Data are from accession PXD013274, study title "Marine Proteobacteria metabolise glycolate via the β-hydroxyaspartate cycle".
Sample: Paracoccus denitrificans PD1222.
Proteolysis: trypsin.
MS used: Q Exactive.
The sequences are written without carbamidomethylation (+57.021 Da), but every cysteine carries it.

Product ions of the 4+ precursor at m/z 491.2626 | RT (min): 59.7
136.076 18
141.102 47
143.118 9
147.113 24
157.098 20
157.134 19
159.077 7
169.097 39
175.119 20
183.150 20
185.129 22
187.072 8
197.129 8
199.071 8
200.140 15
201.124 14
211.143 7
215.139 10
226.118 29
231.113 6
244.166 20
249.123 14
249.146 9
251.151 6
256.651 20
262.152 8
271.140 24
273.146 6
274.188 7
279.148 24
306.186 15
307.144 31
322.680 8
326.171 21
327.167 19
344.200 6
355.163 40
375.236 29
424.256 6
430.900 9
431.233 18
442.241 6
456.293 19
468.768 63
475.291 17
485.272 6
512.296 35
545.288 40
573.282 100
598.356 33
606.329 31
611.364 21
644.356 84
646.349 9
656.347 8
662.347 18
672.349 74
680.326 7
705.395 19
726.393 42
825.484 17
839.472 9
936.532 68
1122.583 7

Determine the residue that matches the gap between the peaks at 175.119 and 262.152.
Delta = 87.033; match: serine (S) (residue mass 87.032).

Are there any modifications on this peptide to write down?
Modifications to report: none.

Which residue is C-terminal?
Arginine, symbol R.

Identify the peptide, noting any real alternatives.
1. LRDGMVPAGEPLDVHLSR: 0.99

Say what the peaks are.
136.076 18 ?
141.102 47 ?
143.118 9 ?
147.113 24 ?
157.098 20 ?
157.134 19 ?
159.077 7 ?
169.097 39 ?
175.119 20 y1+
183.150 20 ?
185.129 22 ?
187.072 8 ?
197.129 8 ?
199.071 8 ?
200.140 15 ?
201.124 14 ?
211.143 7 ?
215.139 10 ?
226.118 29 int. PAG
231.113 6 ?
244.166 20 ?
249.123 14 ?
249.146 9 ?
251.151 6 ?
256.651 20 y4++
262.152 8 y2+
271.140 24 ?
273.146 6 ?
274.188 7 ?
279.148 24 ?
306.186 15 y5++
307.144 31 ?
322.680 8 ?
326.171 21 int. PLD
327.167 19 ?
344.200 6 ?
355.163 40 int. PAGE
375.236 29 y3+
424.256 6 ?
430.900 9 y12+++
431.233 18 ?
442.241 6 b4+
456.293 19 ?
468.768 63 y8++
475.291 17 ?
485.272 6 ?
512.296 35 y4+
545.288 40 a5+
573.282 100 b5+
598.356 33 ?
606.329 31 ?
611.364 21 y5+
644.356 84 a6+
646.349 9 ?
656.347 8 ?
662.347 18 ?
672.349 74 b6+
680.326 7 ?
705.395 19 ?
726.393 42 y6+
825.484 17 ?
839.472 9 y7+
936.532 68 y8+
1122.583 7 y10+

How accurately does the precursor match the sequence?
Error in ppm: +3.1 (calculated m/z 491.2611).

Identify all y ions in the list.
y1, y2, y3, y4, y5, y6, y7, y8, y10 and y12.

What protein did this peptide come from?
Two component transcriptional regulator, LuxR family (Pden_4740, A1BBA7), residues 78 to 95.